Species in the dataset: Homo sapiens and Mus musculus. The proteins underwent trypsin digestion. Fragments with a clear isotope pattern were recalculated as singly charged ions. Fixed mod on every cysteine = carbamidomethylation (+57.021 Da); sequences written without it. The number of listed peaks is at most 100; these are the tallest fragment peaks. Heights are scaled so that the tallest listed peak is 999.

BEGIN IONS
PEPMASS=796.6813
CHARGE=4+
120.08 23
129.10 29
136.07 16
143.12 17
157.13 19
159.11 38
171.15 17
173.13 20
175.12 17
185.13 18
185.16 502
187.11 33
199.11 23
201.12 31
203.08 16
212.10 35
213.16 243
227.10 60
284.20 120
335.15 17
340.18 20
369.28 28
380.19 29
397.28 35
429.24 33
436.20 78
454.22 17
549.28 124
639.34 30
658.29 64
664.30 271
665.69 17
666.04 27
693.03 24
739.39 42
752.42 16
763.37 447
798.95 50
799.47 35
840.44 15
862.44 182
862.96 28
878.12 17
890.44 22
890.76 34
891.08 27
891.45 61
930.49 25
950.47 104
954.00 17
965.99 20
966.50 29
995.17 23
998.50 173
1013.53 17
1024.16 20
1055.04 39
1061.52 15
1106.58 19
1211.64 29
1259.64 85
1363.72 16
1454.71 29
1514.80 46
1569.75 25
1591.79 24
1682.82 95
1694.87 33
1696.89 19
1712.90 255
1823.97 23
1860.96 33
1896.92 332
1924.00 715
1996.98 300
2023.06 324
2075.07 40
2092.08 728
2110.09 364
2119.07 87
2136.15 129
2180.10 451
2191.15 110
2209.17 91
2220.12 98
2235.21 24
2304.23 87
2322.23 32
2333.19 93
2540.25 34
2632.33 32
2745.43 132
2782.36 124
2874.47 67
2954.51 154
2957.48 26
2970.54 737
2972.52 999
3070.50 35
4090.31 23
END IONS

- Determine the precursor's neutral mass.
  From (m/z − 1.00728) × 4 we get 3182.696 Da.

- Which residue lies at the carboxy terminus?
  R, that is, arginine.

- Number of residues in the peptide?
  Residue count: 29.

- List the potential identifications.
  VIPELNGKLTGMAFRVPTPNVSVVDLTCR, 99%

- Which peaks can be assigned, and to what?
  175.12 -> y1, 335.15 -> y2, 436.20 -> y3, 549.28 -> y4, 664.30 -> y5, 763.37 -> y6, 862.44 -> y7, 1259.64 -> y11, 1712.90 -> y15, 930.49 -> y16++, 2119.07 -> y19, 2220.12 -> y20, 2333.19 -> y21, 2632.33 -> y24, 878.12 -> y24+++, 2745.43 -> y25, 2874.47 -> y26, 213.16 -> b2, 2136.15 -> b20, 2235.21 -> b21, 2954.51 -> y27-NH3, 2304.23 -> b22-H2O, 185.16 -> a2, 340.18 -> IPE internal, 454.22 -> PELN internal, 639.34 -> PELNGK internal, 120.08 -> imm F